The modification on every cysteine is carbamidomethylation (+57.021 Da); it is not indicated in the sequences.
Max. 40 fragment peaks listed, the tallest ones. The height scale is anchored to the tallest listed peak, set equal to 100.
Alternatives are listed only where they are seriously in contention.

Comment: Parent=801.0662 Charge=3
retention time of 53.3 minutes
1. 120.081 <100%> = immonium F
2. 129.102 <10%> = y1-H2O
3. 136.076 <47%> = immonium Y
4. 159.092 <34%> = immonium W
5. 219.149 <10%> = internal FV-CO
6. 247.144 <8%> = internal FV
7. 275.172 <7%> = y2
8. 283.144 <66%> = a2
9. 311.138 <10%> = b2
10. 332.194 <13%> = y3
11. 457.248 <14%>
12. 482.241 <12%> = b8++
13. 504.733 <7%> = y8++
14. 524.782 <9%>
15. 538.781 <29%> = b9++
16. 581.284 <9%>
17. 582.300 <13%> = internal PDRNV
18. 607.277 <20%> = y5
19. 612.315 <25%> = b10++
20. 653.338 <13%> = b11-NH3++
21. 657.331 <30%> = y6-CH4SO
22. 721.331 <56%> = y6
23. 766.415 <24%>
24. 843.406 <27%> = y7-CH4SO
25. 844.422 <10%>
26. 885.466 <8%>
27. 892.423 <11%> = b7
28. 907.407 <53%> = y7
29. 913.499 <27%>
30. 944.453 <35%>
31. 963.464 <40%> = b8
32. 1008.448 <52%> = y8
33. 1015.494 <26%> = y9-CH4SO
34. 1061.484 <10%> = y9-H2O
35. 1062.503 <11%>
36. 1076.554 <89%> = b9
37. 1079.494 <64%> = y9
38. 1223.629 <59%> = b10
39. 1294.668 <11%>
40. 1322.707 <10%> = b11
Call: YFPDRNVALFVATWNM[Oxidation]QGQK (99%)
Modifications: oxidation on M16
Chemical formula: C110H161N29O30S
Precursor error: +3.4 ppm
Source protein: Phosphatidylinositol polyphosphate 5-phosphatase type IV (INPP5E, Q9NRR6)
Location: 293-312
Precursor neutral mass: 2400.177 Da
Order taken from the database: Y1-F2, P3-V7, M16-Q17, Q19-K20

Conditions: The material is from Homo sapiens. Digestion was done with trypsin. The fragments were produced by HCD.